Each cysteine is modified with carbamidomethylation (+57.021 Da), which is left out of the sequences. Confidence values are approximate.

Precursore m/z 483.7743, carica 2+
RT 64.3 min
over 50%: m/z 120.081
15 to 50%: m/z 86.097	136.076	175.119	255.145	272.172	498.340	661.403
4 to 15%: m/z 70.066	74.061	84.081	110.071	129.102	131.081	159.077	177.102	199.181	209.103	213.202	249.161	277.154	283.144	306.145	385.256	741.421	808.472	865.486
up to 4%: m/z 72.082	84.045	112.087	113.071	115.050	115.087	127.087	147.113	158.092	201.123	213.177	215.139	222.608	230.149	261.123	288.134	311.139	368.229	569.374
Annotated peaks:
m/z 175.119: y1 +R
m/z 272.172: y2 +P
m/z 385.256: y3 +I
m/z 498.340: y4 +L
m/z 661.403: y5 +Y
m/z 808.472: y6 +F
m/z 865.486: y7 +G
m/z 159.077: b2 +TG
m/z 306.145: b3 +F
m/z 158.092: y1-NH3
m/z 255.145: y2-NH3
m/z 368.229: y3-NH3
m/z 288.134: b3-H2O
m/z 74.061: a1
m/z 131.081: a2
m/z 249.161: internal YL-CO
m/z 277.154: internal YL
m/z 283.144: internal FY-CO
m/z 311.139: internal FY
m/z 70.066: imm P
m/z 86.097: imm L/I
m/z 112.087: imm R-NH3
m/z 120.081: imm F
m/z 136.076: imm Y
Suggested sequence: TGFYLIPR (secure, 99%)
Share of listed intensity explained: 84%; Bond coverage: 7 of 7

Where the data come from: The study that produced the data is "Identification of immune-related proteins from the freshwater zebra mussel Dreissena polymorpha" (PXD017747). Organism of origin: Dreissena polymorpha. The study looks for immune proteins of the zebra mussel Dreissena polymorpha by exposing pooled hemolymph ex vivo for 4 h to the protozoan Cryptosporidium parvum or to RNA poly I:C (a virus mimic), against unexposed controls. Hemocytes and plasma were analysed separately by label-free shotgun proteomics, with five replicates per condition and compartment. Proteins were proteolysed with trypsin. The data come from Q Exactive HF.